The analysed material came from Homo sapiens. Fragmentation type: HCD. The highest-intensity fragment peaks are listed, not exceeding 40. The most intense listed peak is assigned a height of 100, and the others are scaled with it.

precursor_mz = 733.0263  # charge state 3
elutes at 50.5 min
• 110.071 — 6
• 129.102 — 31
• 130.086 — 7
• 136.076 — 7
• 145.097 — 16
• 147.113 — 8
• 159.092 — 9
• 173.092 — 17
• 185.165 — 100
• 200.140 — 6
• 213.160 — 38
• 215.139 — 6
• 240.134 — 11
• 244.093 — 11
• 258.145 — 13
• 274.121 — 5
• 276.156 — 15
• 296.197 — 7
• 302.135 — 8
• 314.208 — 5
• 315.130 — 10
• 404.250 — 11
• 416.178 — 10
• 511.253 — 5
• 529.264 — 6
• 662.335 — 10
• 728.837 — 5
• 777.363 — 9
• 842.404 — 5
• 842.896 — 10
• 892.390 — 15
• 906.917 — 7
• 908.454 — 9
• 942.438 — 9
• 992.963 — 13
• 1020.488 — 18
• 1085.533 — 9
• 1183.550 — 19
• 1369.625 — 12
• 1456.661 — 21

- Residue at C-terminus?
  Lysine, i.e. K.

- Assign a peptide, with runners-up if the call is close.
  1. VLTAENLSWYKDDEEKEK, 0.99

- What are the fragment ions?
  y1-H2O	129.10
y1-NH3	130.09
Y immonium	136.08
internal TA-CO	145.10
y1	147.11
W immonium	159.09
internal TA	173.09
a2	185.17
b2	213.16
internal LT	215.14
internal EN	244.09
y2-H2O	258.15
internal SW	274.12
y2	276.16
b3-H2O	296.20
internal TAE	302.14
b3	314.21
internal AEN	315.13
y3	404.25
internal TAEN	416.18
y5	662.34
y11 2+	728.84
y6	777.36
y13 2+	842.40
y7	892.39
y14 2+	906.92
y15 2+	942.44
y16 2+	992.96
y8	1020.49
y9	1183.55
y10	1369.63
y11	1456.66